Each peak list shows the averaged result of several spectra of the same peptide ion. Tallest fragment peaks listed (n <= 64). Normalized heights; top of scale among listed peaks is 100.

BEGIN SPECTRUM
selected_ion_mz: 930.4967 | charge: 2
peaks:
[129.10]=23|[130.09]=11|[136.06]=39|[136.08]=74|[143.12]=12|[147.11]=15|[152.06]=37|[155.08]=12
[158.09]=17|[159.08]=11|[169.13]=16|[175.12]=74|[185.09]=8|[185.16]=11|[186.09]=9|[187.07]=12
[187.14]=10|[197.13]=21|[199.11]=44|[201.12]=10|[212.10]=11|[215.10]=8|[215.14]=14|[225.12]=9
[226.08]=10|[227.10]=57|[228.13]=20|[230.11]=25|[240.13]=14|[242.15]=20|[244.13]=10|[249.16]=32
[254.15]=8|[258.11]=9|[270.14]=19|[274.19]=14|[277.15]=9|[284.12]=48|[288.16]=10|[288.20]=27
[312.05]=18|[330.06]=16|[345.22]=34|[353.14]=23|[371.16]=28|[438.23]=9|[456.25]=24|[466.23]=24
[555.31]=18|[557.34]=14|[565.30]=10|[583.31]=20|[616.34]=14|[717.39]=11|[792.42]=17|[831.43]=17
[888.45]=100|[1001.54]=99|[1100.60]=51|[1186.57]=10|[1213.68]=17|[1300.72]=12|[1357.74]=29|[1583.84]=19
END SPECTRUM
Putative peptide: YLPEGSLVLGNTAAEGIR
Probability correct: 99%
Molecular formula: C82H134N22O27
Matched intensity: 61%
Cleavages seen: 13 of 17
Residues whose order the peaks leave open: Y1-L2, P3-E4, A13-E15
Interpreted peaks: 136.08 = imm. Y, 158.09 = y1-NH3, 159.08 = internal-EG-CO, 175.12 = y1, 187.07 = internal-EG, 199.11 = internal-PE-CO, 201.12 = internal-SL, 227.10 = internal-PE, 244.13 = internal-TAA, 249.16 = a2, 258.11 = internal-AEG, 277.15 = b2, 284.12 = internal-PEG, 288.20 = y2, 345.22 = y3, 371.16 = internal-PEGS, 583.31 = internal-PEGSLV, 616.34 = y6, 717.39 = y7, 792.42 = y16^2, 831.43 = y8, 888.45 = y9, 1001.54 = y10, 1100.60 = y11, 1213.68 = y12, 1300.72 = y13, 1357.74 = y14, 1583.84 = y16

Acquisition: Species: Escherichia coli. The data were collected using HCD fragmentation.